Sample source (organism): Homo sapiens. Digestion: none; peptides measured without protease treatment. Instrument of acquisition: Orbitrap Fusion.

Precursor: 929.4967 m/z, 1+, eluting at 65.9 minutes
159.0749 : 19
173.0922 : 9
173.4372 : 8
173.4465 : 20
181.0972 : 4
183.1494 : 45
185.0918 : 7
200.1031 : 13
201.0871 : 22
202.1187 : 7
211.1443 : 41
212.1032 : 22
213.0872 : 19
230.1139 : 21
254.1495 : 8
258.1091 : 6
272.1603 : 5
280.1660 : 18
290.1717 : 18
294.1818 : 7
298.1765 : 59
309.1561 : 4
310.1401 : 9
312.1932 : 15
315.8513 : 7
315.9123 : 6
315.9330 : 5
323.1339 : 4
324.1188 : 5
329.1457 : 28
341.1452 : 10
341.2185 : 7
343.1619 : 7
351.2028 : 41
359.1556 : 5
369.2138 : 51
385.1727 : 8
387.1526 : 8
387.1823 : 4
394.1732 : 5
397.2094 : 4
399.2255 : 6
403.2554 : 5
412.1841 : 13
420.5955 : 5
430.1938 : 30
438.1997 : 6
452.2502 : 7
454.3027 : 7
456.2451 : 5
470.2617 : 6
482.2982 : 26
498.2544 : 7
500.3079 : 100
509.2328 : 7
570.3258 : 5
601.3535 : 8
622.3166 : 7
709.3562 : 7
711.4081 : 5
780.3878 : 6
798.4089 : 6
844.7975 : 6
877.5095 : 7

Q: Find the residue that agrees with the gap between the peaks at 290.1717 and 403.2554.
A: Difference 113.0837, in line with leucine or isoleucine (L/I) (residue mass 113.0841).

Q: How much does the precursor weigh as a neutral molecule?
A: In daltons, 928.489, from (m/z − 1.00728) × 1.

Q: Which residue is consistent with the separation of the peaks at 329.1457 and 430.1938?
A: A gap of 101.0481 fits threonine (T), residue mass 101.0477.

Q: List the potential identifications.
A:
1) AEQTPLSAL (confidence 0.99)

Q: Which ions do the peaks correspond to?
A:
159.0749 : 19 unassigned
173.0922 : 9 a2
173.4372 : 8 unassigned
173.4465 : 20 unassigned
181.0972 : 4 unassigned
183.1494 : 45 unassigned
185.0918 : 7 unassigned
200.1031 : 13 unassigned
201.0871 : 22 b2
202.1187 : 7 unassigned
211.1443 : 41 unassigned
212.1032 : 22 unassigned
213.0872 : 19 unassigned
230.1139 : 21 unassigned
254.1495 : 8 unassigned
258.1091 : 6 unassigned
272.1603 : 5 y3-H2O
280.1660 : 18 internal PLS-H2O
290.1717 : 18 y3
294.1818 : 7 internal TPL-H2O
298.1765 : 59 internal PLS
309.1561 : 4 unassigned
310.1401 : 9 unassigned
312.1932 : 15 internal TPL
315.8513 : 7 unassigned
315.9123 : 6 unassigned
315.9330 : 5 unassigned
323.1339 : 4 unassigned
324.1188 : 5 unassigned
329.1457 : 28 b3
341.1452 : 10 internal EQT-H2O
341.2185 : 7 unassigned
343.1619 : 7 unassigned
351.2028 : 41 unassigned
359.1556 : 5 internal EQT
369.2138 : 51 internal PLSA
385.1727 : 8 unassigned
387.1526 : 8 unassigned
387.1823 : 4 unassigned
394.1732 : 5 unassigned
397.2094 : 4 unassigned
399.2255 : 6 internal TPLS
403.2554 : 5 y4
412.1841 : 13 b4-H2O
420.5955 : 5 unassigned
430.1938 : 30 b4
438.1997 : 6 unassigned
452.2502 : 7 unassigned
454.3027 : 7 unassigned
456.2451 : 5 unassigned
470.2617 : 6 unassigned
482.2982 : 26 y5-H2O
498.2544 : 7 unassigned
500.3079 : 100 y5
509.2328 : 7 b5-H2O
570.3258 : 5 unassigned
601.3535 : 8 y6
622.3166 : 7 b6-H2O
709.3562 : 7 b7-H2O
711.4081 : 5 y7-H2O
780.3878 : 6 b8-H2O
798.4089 : 6 unassigned
844.7975 : 6 unassigned
877.5095 : 7 unassigned

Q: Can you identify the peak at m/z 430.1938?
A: m/z 430.1938 is identified as b4, representing the first 4 residues (AEQT), charge 1+.

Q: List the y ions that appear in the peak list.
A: y3, y4, y5 and y6.